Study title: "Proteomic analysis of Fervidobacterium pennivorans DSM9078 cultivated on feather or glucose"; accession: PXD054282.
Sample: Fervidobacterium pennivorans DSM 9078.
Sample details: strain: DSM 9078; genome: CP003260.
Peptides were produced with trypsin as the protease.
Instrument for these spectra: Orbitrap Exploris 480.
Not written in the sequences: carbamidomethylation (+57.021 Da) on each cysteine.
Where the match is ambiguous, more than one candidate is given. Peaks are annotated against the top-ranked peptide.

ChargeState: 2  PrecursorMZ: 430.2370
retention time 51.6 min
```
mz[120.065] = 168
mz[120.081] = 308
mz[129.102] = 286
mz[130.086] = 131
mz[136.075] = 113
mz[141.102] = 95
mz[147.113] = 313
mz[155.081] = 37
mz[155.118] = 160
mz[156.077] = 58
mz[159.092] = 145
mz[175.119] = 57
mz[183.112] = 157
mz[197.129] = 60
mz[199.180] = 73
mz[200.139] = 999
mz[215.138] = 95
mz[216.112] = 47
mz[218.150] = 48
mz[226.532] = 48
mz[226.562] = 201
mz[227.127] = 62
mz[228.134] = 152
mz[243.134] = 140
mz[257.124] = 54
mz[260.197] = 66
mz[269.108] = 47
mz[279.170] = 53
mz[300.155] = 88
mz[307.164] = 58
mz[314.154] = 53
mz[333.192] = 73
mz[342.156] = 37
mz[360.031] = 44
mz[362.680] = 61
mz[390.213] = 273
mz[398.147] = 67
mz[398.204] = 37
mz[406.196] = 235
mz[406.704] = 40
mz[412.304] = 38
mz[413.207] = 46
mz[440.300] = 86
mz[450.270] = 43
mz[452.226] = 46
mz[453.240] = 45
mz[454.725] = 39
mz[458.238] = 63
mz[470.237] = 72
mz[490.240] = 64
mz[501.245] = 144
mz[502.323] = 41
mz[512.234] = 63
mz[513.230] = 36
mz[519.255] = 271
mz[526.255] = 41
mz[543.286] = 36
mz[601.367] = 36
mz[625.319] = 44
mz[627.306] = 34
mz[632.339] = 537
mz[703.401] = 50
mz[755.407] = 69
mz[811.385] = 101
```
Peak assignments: 129.102 y_1-H2O; 130.086 y_1-NH3; 147.113 y_1; 159.092 immonium W; 200.139 a_2; 215.138 internal IE-CO; 228.134 b_2; 243.134 internal IE; 300.155 internal IEG; 333.192 y_2; 390.213 y_3; 501.245 y_4-H2O; 519.255 y_4; 632.339 y_5
Best match: NIIEGWK
Assignment confidence: 99%
Alternative assignments: none in contention
Mods: none
Molecular formula: C40H62N10O11
Calculated mass: 858.4600 Da
Cleavages seen: 5 of 6
Protein: Carbohydrate ABC transporter substrate-binding protein, CUT1 family (Ferpe_1718, H9UE31)
Protein positions: 118-124
Taxon: Fervidobacterium pennivorans
Neutral mass: 858.459 Da